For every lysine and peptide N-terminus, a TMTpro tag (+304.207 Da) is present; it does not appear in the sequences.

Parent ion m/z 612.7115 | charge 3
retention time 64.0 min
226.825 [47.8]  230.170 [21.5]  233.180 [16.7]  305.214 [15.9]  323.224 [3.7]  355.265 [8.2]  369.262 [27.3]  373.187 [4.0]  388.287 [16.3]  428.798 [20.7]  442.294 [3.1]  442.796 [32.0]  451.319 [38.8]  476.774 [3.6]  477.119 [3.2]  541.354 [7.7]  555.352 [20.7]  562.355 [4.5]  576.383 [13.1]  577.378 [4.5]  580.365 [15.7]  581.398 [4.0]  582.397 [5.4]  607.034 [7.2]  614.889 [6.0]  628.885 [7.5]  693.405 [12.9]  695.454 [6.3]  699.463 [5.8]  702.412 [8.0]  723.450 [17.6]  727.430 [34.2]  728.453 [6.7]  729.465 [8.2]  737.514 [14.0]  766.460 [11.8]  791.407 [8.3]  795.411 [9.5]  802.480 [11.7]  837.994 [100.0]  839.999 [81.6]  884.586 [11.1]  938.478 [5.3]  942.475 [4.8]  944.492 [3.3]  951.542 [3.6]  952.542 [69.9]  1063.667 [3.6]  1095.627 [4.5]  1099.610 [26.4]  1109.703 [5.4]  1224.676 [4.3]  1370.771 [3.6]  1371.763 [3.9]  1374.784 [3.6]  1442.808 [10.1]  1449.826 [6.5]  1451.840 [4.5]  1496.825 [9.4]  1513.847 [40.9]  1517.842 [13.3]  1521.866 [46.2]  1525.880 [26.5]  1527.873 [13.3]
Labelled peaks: y1 +K at 451.319; y2 +E at 580.365; y3 +F at 727.430; y5 +PQ at 952.542; y5²⁺ at 476.774; y6 +F at 1099.610; b1 +K at 737.514; b1²⁺ at 369.262; b2 +F at 884.586; b2²⁺ at 442.796; b4 +PQ at 1109.703; b4²⁺ at 555.352; b5²⁺ +F at 628.885; b6²⁺ +E at 693.405; y2-H2O at 562.355; precursor-NH3³⁺ at 607.034; FPQ internal at 373.187; cleaved tag at 305.214
Possible sequences:
1. KFPQFEK, 0.98
Modified residues: only the fixed ones | Elemental formula: C69[13C]21H141N13[15N]6O20 | Explained intensity: 34% | Bond coverage: 5 of 6 | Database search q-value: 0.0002 | Protein: NolG efflux transporter (B9G79_10045, A0A1Z3N8S7) | Protein positions: 642-648 | Taxon: Bdellovibrio bacteriovorus | Neutral mass: 1835.113 Da | Residues whose order the peaks leave open: P3-Q4

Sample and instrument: Species of origin: Bdellovibrio bacteriovorus HD100. Recorded for this sample: strain: HD100 and K-12 MG1655; material: cell pellet; genotype: wild type; medium: Ca/HEPES buffer. Cleavage enzyme: trypsin. The experiment used Orbitrap Fusion Lumos as its mass spectrometer.